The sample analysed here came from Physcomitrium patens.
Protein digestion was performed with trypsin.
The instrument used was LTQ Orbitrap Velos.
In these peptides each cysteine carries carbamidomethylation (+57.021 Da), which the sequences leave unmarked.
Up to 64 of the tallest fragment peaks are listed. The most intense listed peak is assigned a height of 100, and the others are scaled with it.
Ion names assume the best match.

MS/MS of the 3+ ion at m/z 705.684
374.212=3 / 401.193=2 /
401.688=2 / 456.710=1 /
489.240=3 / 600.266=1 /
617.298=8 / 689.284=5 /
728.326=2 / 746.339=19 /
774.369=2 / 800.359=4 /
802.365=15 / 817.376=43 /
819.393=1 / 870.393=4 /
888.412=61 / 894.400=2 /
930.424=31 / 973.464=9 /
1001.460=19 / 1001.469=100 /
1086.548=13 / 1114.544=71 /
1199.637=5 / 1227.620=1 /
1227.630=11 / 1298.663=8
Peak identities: y_3+ +AQR 374.212 | y_4+ +D 489.240 | y_5+ +Q 617.298 | y_6+ +E 746.339 | y_7+ +A 817.376 | y_8+ +A 888.412 | b_7+ 689.284 | b_8+ +I 802.365 | b_8++ 401.688 | b_9+ +Q 930.424 | b_10+ +A 1001.469 | b_11+ +L 1114.544 | b_12+ +L 1227.630 | b_13+ +A 1298.663 | y_5-NH3+ 600.266 | y_6-H2O+ 728.326 | b_9-H2O++ 456.710 | a_8+ 774.369 | a_10+ 973.464 | a_11+ 1086.548 | a_12+ 1199.637
Best match: [Acetyl]-SSSDRGGIQALLAAEQDAQR - confident, 99%
Modified residues: acetylation on the N-terminus; Formula: C85H143N29O34; Matched intensity: 93%; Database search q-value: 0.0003; From protein: V-type proton ATPase subunit G (PHYPA_019311, A9SIT9); Protein positions: 2-21; Protein's organism: Physcomitrium patens; Observed mass: 2114.030 Da; Order taken from the database: S1-G7, A18-R20